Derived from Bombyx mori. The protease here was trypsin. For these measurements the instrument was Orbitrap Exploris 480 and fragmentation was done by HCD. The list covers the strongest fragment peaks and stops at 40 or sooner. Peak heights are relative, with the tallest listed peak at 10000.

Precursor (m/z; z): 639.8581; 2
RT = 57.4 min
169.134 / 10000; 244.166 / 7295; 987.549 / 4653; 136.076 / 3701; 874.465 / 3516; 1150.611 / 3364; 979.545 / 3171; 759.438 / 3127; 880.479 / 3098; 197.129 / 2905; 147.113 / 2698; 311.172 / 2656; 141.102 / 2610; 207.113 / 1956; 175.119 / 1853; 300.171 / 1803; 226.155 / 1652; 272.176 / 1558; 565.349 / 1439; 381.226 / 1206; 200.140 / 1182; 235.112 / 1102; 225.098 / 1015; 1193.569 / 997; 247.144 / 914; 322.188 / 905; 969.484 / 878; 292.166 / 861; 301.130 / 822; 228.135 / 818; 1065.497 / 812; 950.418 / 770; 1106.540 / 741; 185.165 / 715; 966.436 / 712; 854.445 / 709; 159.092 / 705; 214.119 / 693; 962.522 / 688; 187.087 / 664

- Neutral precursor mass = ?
  It is 1277.702 Da, since (m/z − 1.00728) × 2 gives that value.

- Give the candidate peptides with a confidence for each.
  KYIDGELVVSR
Posterior probability: 99%

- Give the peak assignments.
  imm Y 136.076
y1 175.119
b2 292.166
y7 759.438
y8 874.465
y9 987.549
y10 1150.611

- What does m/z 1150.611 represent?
  For m/z 1150.611, the assignment is y10: the last 10 residues (YIDGELVVSR), charge 1+.

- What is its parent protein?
  Protein sleepless (A0A8R2AU50), residues 80 to 90.

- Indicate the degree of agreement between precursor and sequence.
  Theoretical m/z = 639.8563, thus error = +2.9 ppm.

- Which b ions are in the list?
  b2.